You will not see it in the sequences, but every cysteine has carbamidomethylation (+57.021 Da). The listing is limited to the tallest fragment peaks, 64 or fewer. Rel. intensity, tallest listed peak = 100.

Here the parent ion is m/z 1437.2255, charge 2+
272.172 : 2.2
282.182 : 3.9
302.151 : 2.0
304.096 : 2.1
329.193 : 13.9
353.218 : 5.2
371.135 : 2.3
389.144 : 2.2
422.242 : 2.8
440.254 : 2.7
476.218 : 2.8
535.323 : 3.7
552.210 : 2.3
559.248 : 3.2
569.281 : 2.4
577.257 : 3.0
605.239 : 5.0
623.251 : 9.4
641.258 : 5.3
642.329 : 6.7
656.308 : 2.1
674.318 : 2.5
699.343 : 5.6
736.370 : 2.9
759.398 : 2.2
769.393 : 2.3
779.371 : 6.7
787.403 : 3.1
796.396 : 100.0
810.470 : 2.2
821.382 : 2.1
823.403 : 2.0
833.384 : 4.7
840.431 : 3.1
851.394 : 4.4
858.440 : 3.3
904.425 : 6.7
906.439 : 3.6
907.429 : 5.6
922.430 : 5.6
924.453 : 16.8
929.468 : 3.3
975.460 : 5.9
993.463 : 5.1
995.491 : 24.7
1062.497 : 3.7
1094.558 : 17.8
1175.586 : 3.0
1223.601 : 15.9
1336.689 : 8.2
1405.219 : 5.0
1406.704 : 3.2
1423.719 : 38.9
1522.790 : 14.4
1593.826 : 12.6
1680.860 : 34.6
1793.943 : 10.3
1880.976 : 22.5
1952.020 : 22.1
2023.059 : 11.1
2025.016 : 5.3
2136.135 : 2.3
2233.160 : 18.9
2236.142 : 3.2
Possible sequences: {"ATFSSM(ox)PLAASISAVSLEVAQPGPSEGPR": "99%"}
Theoretical neutral mass: 2872.4277 Da | Error: +3.1 ppm | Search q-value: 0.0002 | Order taken from the database: A1-M6, G23-E26, P28-R29
Fragment annotation:
272.172 → y2
329.193 → y3
699.343 → y7
796.396 → y8
924.453 → y9
995.491 → y10
1094.558 → y11
1223.601 → y12
1336.689 → y13
1423.719 → y14
1522.790 → y15
1593.826 → y16
1680.860 → y17
1793.943 → y18
1880.976 → y19
1952.020 → y20
2023.059 → y21
2136.135 → y22
641.258 → b6
851.394 → b8
922.430 → b9
993.463 → b10
779.371 → y8-NH3
906.439 → y9-H2O
907.429 → y9-NH3
1406.704 → y14-NH3
302.151 → b3-H2O
476.218 → b5-H2O
623.251 → b6-H2O
674.318 → b7-CH4SO
787.403 → b8-CH4SO
833.384 → b8-H2O
858.440 → b9-CH4SO
904.425 → b9-H2O
929.468 → b10-CH4SO
975.460 → b10-H2O
1062.497 → b11-H2O
1175.586 → b12-H2O
823.403 → a8
1405.219 → p-CH4SO^2+
282.182 → internal PLA
353.218 → internal PLAA
440.254 → internal PLAAS

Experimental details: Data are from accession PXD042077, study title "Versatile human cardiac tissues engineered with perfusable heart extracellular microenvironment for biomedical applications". Sample species: Sus scrofa domesticus. Experimental condition: material: decellularized heart extracellular matrix hydrogel. Digestion was done with trypsin. The instrument in this experiment was Q Exactive HF; ions were fragmented by HCD.